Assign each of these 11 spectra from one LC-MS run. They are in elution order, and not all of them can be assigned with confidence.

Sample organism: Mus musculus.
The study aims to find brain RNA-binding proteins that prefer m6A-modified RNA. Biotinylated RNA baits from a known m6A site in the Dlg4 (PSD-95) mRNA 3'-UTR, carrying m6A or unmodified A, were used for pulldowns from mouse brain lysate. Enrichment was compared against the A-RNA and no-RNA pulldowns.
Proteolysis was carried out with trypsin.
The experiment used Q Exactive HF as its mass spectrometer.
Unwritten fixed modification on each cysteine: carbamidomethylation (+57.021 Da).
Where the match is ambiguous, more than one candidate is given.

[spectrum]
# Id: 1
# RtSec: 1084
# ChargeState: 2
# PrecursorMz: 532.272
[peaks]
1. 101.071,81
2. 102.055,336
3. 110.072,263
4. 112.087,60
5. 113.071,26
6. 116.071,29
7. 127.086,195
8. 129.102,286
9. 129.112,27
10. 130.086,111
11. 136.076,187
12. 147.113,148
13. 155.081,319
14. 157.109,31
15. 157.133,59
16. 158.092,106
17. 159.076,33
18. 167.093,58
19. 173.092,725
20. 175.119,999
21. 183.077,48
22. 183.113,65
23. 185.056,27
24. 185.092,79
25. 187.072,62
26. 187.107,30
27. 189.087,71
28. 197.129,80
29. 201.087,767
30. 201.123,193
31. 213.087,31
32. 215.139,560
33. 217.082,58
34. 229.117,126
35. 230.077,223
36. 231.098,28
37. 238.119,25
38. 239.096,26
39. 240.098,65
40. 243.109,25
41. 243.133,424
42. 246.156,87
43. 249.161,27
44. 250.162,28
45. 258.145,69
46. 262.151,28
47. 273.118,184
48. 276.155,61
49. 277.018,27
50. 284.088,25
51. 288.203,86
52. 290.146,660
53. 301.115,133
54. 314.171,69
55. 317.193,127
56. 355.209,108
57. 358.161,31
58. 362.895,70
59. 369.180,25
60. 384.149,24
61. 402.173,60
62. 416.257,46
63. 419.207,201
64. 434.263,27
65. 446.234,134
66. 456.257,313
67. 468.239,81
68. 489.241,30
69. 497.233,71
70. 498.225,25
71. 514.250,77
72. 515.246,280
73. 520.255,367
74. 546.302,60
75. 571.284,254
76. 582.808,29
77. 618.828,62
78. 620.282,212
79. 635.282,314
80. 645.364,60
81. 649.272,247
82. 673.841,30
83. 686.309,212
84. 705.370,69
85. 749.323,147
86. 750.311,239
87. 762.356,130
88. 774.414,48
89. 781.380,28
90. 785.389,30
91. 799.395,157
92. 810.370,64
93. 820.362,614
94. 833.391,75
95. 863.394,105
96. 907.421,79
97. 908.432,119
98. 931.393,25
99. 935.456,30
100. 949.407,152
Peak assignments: no assignments
Best candidate: no reliable match
Seems to contain ions of: AELDDTPM[+15.9949]R, charge 2, m/z 532.24; its peaks: 175.119 = y1, 201.087 = b2, 314.171 = b3, 419.207 = y3, 520.255 = y4, 635.282 = y5, 750.311 = y6, 863.394 = y7

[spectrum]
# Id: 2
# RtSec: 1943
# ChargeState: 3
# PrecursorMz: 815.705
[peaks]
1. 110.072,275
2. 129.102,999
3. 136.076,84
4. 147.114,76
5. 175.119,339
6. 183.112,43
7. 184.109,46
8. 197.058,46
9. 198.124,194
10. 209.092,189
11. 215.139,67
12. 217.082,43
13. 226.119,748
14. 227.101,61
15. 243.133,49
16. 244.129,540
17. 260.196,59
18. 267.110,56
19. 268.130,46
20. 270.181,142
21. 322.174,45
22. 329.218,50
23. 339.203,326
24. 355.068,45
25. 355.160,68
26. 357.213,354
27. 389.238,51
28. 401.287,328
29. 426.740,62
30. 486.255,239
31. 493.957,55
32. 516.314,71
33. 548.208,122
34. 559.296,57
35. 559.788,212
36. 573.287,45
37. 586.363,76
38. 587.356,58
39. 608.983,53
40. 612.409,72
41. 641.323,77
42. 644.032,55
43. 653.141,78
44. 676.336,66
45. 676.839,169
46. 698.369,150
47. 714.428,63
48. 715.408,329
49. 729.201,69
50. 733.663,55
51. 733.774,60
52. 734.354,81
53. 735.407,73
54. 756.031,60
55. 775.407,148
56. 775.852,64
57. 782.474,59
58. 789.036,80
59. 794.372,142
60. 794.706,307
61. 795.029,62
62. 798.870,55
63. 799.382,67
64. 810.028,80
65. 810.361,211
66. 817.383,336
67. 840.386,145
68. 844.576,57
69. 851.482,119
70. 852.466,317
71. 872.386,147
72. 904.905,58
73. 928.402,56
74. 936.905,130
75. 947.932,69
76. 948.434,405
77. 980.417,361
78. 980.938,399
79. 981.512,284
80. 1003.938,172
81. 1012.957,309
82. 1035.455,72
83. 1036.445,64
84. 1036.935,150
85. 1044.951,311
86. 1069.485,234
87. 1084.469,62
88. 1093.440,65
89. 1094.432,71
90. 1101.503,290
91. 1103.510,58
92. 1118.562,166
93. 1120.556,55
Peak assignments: no assignments
Best candidate: not identified

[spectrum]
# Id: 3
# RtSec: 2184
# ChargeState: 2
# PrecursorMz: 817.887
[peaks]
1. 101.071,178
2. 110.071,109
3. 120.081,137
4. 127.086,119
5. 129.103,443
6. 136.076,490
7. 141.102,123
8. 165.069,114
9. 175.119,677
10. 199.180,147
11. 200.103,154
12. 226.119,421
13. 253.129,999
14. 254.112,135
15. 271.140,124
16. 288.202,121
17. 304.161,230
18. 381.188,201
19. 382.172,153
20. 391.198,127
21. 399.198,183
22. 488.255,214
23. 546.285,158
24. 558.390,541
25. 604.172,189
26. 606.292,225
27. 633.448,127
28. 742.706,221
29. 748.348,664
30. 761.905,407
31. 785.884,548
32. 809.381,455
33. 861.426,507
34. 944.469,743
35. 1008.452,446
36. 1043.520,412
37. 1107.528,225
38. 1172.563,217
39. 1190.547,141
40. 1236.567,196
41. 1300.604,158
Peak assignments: no assignments
Best candidate: no reliable match

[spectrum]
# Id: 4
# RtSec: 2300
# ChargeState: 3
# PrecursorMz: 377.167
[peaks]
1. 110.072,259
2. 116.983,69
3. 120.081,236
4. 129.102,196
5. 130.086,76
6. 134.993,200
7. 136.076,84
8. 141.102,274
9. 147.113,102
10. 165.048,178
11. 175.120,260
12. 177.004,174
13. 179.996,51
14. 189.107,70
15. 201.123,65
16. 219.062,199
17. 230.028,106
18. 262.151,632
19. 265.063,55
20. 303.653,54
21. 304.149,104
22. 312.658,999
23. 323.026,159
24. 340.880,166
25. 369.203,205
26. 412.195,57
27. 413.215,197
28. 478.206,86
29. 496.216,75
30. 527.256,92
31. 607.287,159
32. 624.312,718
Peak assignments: no assignments
Best candidate: none found

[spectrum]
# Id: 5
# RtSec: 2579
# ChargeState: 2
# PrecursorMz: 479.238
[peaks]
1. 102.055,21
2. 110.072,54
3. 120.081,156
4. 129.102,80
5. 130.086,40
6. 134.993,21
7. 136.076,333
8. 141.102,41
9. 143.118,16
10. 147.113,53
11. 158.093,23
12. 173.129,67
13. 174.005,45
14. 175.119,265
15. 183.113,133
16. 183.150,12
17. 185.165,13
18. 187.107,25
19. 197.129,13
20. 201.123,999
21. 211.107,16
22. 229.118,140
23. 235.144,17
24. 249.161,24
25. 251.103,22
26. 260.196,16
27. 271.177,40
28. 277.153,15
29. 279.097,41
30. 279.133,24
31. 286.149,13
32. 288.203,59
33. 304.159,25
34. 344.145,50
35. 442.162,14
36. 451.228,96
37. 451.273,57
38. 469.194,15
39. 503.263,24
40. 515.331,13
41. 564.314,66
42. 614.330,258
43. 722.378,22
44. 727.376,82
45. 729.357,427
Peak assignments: no assignments
Best candidate: no confident match

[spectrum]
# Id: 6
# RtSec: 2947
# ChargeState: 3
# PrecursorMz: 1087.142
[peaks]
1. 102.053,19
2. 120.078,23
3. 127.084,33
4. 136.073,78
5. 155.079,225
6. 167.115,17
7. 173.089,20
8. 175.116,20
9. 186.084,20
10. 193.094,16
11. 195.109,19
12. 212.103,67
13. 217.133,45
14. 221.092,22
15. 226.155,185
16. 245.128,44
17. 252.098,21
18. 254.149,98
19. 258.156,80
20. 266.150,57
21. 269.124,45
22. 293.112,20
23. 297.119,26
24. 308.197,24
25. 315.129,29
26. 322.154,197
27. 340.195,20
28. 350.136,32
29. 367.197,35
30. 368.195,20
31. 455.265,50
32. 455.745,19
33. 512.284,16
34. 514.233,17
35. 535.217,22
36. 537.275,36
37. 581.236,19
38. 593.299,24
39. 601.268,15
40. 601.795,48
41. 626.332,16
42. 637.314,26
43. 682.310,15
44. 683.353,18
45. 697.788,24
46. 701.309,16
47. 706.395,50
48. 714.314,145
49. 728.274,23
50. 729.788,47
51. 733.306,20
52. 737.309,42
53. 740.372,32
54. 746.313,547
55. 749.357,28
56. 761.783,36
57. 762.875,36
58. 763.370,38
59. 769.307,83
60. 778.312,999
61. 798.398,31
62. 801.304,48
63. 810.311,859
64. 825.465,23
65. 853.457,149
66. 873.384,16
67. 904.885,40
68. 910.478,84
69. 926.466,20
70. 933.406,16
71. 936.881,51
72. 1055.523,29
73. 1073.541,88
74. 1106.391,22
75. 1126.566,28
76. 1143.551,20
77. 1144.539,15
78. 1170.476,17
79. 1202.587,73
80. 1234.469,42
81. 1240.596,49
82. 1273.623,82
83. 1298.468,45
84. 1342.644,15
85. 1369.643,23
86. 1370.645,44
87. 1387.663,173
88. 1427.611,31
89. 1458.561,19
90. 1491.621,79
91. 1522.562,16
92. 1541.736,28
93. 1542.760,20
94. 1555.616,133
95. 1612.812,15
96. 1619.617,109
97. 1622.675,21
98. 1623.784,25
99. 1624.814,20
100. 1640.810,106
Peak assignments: no assignments
Best candidate: unassigned

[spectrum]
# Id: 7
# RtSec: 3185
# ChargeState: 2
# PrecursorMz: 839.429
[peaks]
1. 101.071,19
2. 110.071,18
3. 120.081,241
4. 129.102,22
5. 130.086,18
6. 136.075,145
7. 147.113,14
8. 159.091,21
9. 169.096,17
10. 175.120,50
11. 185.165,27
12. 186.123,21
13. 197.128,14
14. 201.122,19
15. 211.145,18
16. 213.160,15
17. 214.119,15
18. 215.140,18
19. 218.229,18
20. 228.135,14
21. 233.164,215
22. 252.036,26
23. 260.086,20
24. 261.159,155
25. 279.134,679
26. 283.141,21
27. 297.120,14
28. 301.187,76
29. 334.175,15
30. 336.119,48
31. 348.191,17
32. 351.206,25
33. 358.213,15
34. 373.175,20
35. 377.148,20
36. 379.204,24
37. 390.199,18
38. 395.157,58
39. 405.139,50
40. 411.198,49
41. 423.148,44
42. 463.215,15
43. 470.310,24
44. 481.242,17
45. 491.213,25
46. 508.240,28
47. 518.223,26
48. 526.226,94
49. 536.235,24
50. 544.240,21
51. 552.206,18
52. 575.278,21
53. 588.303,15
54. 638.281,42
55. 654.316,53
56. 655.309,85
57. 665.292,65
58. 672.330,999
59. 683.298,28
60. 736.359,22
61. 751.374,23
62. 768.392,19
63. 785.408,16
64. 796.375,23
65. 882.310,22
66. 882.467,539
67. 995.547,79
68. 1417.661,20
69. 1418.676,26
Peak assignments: no assignments
Best candidate: unknown

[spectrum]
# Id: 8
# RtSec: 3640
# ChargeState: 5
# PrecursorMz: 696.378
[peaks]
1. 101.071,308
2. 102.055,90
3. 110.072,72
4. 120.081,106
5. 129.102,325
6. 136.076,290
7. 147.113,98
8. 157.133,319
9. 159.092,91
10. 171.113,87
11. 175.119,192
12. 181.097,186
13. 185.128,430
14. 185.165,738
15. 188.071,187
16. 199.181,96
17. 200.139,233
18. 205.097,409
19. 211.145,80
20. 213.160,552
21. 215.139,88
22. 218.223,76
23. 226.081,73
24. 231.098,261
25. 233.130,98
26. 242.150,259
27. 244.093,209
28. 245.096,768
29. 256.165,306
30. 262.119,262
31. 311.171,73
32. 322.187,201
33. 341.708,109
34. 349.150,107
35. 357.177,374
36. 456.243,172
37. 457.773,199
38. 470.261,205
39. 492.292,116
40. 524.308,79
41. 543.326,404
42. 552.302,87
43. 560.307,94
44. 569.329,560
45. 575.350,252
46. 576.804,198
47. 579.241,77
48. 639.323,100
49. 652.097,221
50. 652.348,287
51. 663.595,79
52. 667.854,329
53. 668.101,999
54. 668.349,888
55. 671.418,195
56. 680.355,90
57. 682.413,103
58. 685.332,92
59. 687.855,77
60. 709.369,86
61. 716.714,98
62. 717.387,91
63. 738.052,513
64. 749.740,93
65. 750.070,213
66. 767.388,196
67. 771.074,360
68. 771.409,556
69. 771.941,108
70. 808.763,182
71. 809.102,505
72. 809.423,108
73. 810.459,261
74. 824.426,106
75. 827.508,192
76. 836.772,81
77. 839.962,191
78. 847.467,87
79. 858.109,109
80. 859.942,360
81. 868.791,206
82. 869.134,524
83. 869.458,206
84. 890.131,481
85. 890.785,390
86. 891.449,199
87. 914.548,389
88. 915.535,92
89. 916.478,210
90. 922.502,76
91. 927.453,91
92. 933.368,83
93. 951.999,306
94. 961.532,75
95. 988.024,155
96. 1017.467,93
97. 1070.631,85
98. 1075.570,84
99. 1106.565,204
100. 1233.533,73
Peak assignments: 101.071 = immonium Q, 102.055 = immonium E, 110.072 = immonium H, 175.119 = y1, 185.165 = a2, 213.160 = b2, 357.177 = int. LEN, 456.243 = b4, 457.773 = y9^2+, 470.261 = int. LENI, 543.326 = y5, 552.302 = b5-NH3, 560.307 = y16^3+, 569.329 = b5, 671.418 = y6, 682.413 = b6, 738.052 = y21^3+, 771.074 = y22^3+, 771.409 = y22^3+ 13C, 808.763 = y23^3+, 809.102 = y23^3+ 13C, 810.459 = b7, 827.508 = y8, 839.962 = y16^2+, 890.131 = y25^3+, 914.548 = y9, 1070.631 = y11, 1106.565 = y21^2+
Best candidate: VLENILQPM[+15.9949]IVSGM[+15.9949]LEHETIQGVSGVKPTGLR - 90%

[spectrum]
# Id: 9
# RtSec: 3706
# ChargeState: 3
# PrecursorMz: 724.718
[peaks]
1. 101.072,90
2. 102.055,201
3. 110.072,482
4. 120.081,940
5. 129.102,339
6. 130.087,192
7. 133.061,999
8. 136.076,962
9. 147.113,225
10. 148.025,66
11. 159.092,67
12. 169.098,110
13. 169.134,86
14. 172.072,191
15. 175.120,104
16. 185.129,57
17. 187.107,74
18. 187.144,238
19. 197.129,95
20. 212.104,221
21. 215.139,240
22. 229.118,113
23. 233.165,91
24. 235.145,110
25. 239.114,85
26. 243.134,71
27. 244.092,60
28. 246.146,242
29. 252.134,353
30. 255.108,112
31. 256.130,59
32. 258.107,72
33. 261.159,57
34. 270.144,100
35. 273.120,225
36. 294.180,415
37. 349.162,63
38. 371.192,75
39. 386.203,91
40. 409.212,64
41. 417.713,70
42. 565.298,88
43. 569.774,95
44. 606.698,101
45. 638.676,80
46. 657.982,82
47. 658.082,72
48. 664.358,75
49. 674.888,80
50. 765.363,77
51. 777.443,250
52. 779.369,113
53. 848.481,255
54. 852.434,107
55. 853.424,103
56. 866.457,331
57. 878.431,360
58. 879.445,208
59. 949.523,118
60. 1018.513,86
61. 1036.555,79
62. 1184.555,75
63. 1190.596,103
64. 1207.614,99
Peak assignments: no assignments
Best candidate: unassigned

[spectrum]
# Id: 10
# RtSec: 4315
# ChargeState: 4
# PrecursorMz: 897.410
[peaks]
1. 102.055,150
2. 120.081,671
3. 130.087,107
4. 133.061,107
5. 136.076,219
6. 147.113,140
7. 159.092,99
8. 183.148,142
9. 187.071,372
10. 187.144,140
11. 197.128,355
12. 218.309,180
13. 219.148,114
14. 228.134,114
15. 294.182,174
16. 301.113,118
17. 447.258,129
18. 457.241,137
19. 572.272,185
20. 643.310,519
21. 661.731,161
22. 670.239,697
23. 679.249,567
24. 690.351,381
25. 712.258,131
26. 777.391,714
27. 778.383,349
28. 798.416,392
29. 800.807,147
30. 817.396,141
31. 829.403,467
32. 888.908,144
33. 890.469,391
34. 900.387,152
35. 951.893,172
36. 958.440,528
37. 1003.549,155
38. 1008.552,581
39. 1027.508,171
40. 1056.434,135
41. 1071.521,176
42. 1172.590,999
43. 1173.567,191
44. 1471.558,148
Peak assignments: no assignments
Best candidate: not identified
Seems to contain ions of: HDSEQDNSDNNTIFVQGLGENVTIESVADYFK, charge 4, m/z 897.16; its peaks: 147.113 = y1, 294.182 = y2, 457.241 = y3, 572.272 = y4, 643.310 = y5, 712.258 = b6, 829.403 = y7, 1172.590 = y10

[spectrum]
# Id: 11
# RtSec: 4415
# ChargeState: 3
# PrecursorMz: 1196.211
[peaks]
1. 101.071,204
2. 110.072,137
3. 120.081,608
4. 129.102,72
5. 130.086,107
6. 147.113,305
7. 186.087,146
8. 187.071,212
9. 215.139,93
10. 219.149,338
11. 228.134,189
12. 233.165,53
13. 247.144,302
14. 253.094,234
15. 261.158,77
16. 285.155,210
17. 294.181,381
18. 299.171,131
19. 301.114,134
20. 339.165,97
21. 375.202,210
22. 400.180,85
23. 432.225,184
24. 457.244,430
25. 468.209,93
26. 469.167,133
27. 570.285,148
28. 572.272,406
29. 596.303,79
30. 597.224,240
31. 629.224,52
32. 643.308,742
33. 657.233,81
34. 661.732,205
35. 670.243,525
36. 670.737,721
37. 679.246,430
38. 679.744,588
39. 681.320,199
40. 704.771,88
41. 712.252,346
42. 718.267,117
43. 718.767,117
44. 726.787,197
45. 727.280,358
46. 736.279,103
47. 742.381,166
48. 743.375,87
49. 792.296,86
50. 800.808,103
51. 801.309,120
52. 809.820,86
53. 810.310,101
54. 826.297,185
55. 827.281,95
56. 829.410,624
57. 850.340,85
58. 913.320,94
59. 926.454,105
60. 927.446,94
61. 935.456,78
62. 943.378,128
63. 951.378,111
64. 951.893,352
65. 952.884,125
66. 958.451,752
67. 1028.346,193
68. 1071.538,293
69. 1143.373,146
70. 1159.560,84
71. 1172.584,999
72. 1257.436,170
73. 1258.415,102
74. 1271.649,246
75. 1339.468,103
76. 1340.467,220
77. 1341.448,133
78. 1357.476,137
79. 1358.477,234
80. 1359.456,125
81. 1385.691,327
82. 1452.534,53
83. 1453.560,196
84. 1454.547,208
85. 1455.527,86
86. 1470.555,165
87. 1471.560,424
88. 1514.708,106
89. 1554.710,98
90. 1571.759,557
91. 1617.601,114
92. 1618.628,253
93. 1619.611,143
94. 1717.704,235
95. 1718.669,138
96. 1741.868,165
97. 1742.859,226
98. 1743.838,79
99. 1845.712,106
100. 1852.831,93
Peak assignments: no assignments
Best candidate: unidentified